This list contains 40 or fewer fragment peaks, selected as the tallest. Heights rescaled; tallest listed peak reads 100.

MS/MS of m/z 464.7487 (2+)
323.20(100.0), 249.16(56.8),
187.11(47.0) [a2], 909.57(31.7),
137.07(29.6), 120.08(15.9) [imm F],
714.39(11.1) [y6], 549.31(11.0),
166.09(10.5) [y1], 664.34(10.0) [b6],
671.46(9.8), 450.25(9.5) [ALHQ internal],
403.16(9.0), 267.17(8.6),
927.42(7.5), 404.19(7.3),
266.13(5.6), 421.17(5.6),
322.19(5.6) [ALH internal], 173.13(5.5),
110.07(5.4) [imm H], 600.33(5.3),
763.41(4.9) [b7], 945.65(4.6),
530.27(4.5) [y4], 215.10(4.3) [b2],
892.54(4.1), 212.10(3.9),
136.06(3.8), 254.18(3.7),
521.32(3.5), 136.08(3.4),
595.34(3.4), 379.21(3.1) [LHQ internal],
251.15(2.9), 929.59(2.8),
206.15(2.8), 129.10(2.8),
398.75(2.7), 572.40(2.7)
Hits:
#1 DVALHQVF, 99%
Mods: none | Elemental formula: C43H65N11O12 | Precursor error: +1.5 ppm | Explained intensity: 28% | Taxon: Homo sapiens | Neutral mass: 927.483 Da | Order taken from the database: D1-V2, A3-L4, H5-Q6

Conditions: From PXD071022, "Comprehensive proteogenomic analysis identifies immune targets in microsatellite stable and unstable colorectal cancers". Taxon: Homo sapiens. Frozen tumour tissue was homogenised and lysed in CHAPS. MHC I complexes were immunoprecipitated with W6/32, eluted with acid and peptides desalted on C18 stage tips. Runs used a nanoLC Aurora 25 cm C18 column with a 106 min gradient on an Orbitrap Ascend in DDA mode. Sample conditions: material: primary tumor tissue (colon); clinical group: colorectal adenocarcinoma; extract: HLA class I peptides (W6/32 immunoprecipitation). Which protease was used? None; the peptides were measured undigested. The mass spectrometer used for acquisition was Orbitrap Ascend.